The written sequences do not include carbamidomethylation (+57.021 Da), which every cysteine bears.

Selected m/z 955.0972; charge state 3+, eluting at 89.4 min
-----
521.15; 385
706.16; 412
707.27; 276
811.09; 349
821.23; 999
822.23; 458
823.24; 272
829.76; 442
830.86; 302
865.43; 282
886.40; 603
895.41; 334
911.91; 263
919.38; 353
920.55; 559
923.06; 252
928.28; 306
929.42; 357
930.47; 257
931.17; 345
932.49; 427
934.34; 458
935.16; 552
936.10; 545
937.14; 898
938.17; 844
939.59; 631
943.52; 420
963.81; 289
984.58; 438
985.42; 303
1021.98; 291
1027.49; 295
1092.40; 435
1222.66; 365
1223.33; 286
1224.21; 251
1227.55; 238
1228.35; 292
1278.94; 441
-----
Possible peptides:
#1 GFGFVTMASEAEMNDAISALDGQTMGGR (confidence 0.90)
Precursor error: +2.6 ppm
Matched intensity: 37%
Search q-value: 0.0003
Measured neutral mass: 2862.270 Da
Labelled peaks: y5 at 521.15, y7 at 706.16, y8 at 821.23, y9 at 934.34, y11 at 1092.40, y18^2 at 919.38, y24^2 at 1228.35, b12 at 1227.55, b16^2 at 829.76, b17^2 at 886.40, b20^2 at 1021.98, b24^2 at 1222.66, b25-H2O^2 at 1278.94, y8 iso1 at 822.23

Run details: Enzymatic digestion was performed using trypsin. The fragments were produced by CID. MS2 resolution: low (0.5 m/z tolerance).